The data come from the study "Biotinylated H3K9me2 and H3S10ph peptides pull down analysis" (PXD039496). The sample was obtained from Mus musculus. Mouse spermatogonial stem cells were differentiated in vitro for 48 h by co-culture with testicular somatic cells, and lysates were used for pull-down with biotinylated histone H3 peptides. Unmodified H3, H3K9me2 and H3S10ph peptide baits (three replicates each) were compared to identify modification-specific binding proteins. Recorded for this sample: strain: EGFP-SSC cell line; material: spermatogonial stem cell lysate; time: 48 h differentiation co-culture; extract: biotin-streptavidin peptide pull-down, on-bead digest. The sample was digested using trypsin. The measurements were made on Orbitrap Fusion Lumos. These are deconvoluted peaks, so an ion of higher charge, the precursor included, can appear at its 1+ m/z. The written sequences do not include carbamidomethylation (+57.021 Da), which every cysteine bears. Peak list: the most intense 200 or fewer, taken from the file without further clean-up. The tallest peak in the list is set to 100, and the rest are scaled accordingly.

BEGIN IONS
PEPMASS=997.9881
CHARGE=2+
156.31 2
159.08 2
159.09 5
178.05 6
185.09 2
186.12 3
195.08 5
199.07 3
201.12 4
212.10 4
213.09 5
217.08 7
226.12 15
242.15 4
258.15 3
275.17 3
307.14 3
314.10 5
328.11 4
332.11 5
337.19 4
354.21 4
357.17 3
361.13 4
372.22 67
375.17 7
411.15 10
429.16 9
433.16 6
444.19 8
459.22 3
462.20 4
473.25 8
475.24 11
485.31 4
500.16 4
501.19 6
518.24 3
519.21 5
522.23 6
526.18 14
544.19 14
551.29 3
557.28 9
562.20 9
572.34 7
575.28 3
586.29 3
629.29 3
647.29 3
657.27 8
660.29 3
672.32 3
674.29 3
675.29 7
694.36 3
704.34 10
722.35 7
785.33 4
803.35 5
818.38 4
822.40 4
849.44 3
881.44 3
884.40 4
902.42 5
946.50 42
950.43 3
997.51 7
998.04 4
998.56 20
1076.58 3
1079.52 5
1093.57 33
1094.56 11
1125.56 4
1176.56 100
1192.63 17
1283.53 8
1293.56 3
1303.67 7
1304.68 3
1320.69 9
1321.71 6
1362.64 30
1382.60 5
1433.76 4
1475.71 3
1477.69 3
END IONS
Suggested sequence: ETDTDIQVFPNYSIPQK
How sure: 99%
Mods: none; Error: -0.8 ppm; Protein match: tRNA (guanine(27)-N(2))-dimethyltransferase (Trmt1l, A2RSY6); Organism: Mus musculus; Measured neutral mass: 1993.962 Da; Order not shown by the fragments: E1-D5, N11-Y12, Q16-K17
Interpreted peaks: 275.17 [y2]; 372.22 [y3]; 485.31 [y4]; 572.34 [y5]; 849.44 [y7]; 946.50 [y8]; 1093.57 [y9]; 1192.63 [y10]; 1320.69 [y11]; 1433.76 [y12]; 562.20 [b5]; 675.29 [b6]; 803.35 [b7]; 902.42 [b8]; 258.15 [y2-NH3]; 354.21 [y3-H2O]; 1303.67 [y11-NH3]; 213.09 [b2-H2O]; 328.11 [b3-H2O]; 429.16 [b4-H2O]; 544.19 [b5-H2O]; 657.27 [b6-H2O]; 785.33 [b7-H2O]; 884.40 [b8-H2O]; 647.29 [a6]; 314.10 [int(DTD-H2O)]; 332.11 [int(DTD)]; 357.17 [int(DIQ)]; 375.17 [int(PNY)]; 433.16 [int(TDTD)]; 462.20 [int(PNYS)]; 522.23 [int(FPNY)]; 1304.68 [y11-NH3 M+1]